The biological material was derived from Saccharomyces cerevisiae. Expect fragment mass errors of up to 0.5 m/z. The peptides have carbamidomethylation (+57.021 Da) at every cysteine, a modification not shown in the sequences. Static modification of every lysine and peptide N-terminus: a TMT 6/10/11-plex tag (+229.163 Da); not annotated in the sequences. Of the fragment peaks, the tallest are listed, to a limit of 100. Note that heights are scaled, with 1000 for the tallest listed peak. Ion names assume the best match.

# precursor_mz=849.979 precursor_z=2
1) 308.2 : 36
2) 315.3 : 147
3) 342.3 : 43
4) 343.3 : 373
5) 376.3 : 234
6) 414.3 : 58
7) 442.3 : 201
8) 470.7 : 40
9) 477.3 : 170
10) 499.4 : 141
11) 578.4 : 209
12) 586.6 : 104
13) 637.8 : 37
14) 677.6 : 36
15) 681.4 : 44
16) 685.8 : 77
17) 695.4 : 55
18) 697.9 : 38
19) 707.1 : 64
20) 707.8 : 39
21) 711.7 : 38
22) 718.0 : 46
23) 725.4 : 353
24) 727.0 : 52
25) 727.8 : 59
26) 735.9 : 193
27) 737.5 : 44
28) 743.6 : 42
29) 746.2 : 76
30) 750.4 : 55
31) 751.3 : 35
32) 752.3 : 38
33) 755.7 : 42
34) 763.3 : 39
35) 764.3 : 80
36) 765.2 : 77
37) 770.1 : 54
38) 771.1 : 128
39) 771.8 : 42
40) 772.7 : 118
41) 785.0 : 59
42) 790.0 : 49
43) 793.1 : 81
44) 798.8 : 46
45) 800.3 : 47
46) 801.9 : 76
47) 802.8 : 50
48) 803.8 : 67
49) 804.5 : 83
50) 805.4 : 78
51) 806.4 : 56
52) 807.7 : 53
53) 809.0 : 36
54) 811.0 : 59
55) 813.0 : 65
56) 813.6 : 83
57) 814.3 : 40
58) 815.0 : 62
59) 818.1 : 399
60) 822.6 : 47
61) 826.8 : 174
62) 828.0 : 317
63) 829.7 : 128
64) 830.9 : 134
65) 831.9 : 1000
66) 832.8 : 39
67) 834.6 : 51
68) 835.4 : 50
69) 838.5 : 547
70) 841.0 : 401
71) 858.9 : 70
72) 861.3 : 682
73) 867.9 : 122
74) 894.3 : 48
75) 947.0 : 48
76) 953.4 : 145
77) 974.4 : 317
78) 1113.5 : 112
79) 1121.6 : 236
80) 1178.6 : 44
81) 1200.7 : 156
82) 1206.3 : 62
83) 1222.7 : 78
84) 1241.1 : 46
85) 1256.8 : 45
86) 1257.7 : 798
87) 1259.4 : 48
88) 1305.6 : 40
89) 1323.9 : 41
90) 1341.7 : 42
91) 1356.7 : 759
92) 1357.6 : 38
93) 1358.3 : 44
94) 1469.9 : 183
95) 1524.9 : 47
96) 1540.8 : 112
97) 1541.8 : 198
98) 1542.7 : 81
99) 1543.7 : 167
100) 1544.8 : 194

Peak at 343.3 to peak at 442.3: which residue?
The distance between the peaks is 99.0, which fits the residue mass of valine (V), 99.1.

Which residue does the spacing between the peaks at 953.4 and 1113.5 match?
Between the peaks lies a gap of 160.1, matching cysteine (C) with carbamidomethylation, for which the residue mass is 160.0.

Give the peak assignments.
376.3 y1; 477.3 y2; 578.4 y3; 725.4 y4; 838.5 y5; 953.4 y6; 1113.5 y7; 1200.7 y8; 1257.7 y9; 1356.7 y10; 343.3 b1; 442.3 b2; 499.4 b3; 861.3 b6; 974.4 b7; 1121.6 b8; 1222.7 b9; 1305.6 b10-H2O; 315.3 a1; 414.3 a2; 841.0 precursor-H2O^2+; 1357.6 y10 isotope

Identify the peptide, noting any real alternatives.
* IVGSCDIFTTK - confident, 99%